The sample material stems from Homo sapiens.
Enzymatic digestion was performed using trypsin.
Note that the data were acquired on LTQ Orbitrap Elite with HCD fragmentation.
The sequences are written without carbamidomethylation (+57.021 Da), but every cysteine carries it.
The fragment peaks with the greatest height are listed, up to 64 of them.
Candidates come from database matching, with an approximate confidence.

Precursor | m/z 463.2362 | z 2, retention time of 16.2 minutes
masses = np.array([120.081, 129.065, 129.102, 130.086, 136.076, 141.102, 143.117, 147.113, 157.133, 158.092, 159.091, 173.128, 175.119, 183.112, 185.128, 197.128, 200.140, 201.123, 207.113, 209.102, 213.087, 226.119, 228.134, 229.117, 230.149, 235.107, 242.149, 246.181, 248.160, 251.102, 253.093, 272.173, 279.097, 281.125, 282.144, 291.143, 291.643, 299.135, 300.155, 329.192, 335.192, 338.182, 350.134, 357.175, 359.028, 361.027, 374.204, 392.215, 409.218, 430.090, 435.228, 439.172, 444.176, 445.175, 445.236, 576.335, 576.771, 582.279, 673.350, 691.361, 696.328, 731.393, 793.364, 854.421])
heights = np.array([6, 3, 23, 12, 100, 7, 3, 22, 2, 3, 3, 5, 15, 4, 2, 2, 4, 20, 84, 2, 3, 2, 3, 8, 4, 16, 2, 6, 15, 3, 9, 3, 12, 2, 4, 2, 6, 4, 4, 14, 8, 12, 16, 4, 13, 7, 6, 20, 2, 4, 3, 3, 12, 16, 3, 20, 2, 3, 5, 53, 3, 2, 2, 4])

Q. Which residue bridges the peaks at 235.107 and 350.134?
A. Observed 115.027, residue mass 115.027, matched to aspartate (D).

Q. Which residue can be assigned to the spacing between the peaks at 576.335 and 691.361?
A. The gap is 115.026, which matches aspartate (D), residue mass 115.027.

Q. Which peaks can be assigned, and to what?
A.
y1	147.113
y2	248.160
y3	335.192
y4	392.215
y6	576.335
y7	691.361
y8	854.421
b2	235.107
b3	350.134
y1-H2O	129.102
y1-NH3	130.086
y2-H2O	230.149
y4-H2O	374.204
y5-H2O	445.236
y7-H2O	673.350
a2	207.113
internal-AG	129.065
internal-IA-CO	157.133
internal-IA	185.128
internal-DI-CO	201.123
internal-DI	229.117
internal-IAG	242.149
internal-YD-CO	251.102
internal-YD	279.097
internal-DIA	300.155
internal-DIAG	357.175
immonium Y	136.076

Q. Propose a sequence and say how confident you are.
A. AYDIAGSTK
Confidence: 99%
Other possibilities: none

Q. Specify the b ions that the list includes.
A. b2 and b3.

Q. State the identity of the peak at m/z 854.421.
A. m/z 854.421 is y8: the last 8 residues (YDIAGSTK), charge 1+.

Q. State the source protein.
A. DNA topoisomerase 2-alpha (TOP2A, P11388), residues 243 to 251.

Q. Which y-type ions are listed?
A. y1, y2, y3, y4, y6, y7 and y8.